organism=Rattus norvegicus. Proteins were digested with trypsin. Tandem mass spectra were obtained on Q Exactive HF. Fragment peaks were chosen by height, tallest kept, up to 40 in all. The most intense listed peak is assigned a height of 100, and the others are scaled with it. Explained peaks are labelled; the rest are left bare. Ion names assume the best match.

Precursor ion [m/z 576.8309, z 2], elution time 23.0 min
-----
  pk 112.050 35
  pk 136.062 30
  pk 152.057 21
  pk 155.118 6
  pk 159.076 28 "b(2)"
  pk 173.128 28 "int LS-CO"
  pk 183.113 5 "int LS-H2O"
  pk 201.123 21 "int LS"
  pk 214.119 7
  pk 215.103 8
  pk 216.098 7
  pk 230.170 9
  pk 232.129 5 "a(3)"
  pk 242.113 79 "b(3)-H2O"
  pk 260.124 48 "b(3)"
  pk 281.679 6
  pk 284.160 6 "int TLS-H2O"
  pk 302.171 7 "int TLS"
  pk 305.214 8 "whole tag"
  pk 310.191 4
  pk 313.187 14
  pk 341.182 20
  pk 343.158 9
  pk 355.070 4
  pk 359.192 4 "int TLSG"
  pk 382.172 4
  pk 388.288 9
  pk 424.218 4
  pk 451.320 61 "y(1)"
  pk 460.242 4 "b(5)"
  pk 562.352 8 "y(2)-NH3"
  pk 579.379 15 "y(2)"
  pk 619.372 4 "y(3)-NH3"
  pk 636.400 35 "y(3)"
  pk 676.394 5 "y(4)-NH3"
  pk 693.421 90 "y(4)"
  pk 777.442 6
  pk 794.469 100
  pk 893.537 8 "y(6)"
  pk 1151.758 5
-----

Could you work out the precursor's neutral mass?
Neutral mass: 1151.647 Da; formula: (m/z − 1.00728) × 2.

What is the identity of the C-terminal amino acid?
Lysine [K].

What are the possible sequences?
GTTLSGGQK[+304.2071]
Chance of being right: 0.99
Not ruled out: none in contention